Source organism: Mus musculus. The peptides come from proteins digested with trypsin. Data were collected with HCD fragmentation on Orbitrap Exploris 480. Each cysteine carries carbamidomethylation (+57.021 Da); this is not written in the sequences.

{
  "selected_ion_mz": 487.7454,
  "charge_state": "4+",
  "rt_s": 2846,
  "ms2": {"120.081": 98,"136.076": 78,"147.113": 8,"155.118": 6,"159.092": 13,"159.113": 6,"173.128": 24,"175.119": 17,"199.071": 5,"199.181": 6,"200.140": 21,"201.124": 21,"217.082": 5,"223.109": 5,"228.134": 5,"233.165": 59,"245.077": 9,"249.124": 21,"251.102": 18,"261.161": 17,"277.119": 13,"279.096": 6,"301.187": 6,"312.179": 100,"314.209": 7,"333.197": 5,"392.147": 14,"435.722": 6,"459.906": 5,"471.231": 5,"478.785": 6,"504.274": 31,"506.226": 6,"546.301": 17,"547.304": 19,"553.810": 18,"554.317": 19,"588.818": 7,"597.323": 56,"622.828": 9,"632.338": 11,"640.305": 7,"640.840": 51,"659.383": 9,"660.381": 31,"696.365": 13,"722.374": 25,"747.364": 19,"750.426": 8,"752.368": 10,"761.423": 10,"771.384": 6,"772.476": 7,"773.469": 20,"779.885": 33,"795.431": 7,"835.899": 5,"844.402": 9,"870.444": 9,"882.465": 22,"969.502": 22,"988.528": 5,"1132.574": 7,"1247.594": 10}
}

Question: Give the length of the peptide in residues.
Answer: Length: 16 residues.

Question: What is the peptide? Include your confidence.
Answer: LFEDYSSVVRPVEDHR
Reliability: 99%

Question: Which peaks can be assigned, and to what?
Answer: 120.081 -> immonium F, 136.076 -> immonium Y, 175.119 -> y1, 217.082 -> int ED-CO, 223.109 -> int YS-CO, 233.165 -> a2, 245.077 -> int ED, 249.124 -> int FE-CO, 251.102 -> int YS, 261.161 -> b2, 277.119 -> int FE, 279.096 -> int DY, 312.179 -> y2, 392.147 -> int FED, 504.274 -> y8^2, 553.810 -> y9^2, 554.317 -> y9^2 13C, 588.818 -> y10-NH3^2, 597.323 -> y10^2, 640.840 -> y11^2, 722.374 -> y12^2, 752.368 -> y6, 779.885 -> y13^2, 835.899 -> y14-NH3^2, 844.402 -> y14^2